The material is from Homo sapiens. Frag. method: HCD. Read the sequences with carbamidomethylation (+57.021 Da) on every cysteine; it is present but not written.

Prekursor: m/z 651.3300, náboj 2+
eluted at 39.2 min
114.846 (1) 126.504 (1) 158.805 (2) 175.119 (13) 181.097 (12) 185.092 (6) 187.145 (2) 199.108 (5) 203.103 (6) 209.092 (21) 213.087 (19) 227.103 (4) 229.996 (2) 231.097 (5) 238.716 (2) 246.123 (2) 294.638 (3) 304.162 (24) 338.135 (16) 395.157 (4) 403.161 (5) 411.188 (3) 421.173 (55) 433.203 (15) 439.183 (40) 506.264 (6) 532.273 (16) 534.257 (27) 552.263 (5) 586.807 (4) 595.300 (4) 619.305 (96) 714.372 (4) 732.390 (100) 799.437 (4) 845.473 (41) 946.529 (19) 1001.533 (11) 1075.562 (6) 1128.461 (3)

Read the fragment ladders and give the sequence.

Precursor record: m/z 651.3300 | charge 2+ | neutral mass 1300.645 Da.

Take water plus a proton (19.018) as the start and read the y series from the C-terminus:
y1 175.119: +156.101 = R
y2 304.162: +129.043 = E
y3 433.203: +129.041 = E
y4 532.273: +99.070 = V
y5 619.305: +87.032 = S
y6 732.390: +113.085 = L/I
y7 845.473: +113.083 = L/I
y8 946.529: +101.056 = T
y9 1075.562: +129.033 = E
The gap from the last y ion to the whole peptide (MH+) is 226.09, which corresponds to a gap (could be E + P, in either order)

From these steps alone: <226.09>ETLLSVEER. Mass does not tell L from I, so L stands for either.

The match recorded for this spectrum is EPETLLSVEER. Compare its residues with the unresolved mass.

226.09 = EP (calculated 226.095)
Whole peptide: calculated 1300.651 Da, measured 1300.645.

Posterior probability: 0.90
Assigned peaks: 175.12: y(1), 199.11: a(2), 203.10: internal ET-CO, 209.09: b(2)-H2O, 213.09: internal ET-H2O, 227.10: b(2), 231.10: internal ET, 304.16: y(2), 338.14: b(3)-H2O, 433.20: y(3), 439.18: b(4)-H2O, 532.27: y(4), 552.26: b(5)-H2O, 586.81: y(10)²⁺, 619.31: y(5), 714.37: y(6)-H2O, 732.39: y(6), 845.47: y(7), 946.53: y(8), 1075.56: y(9)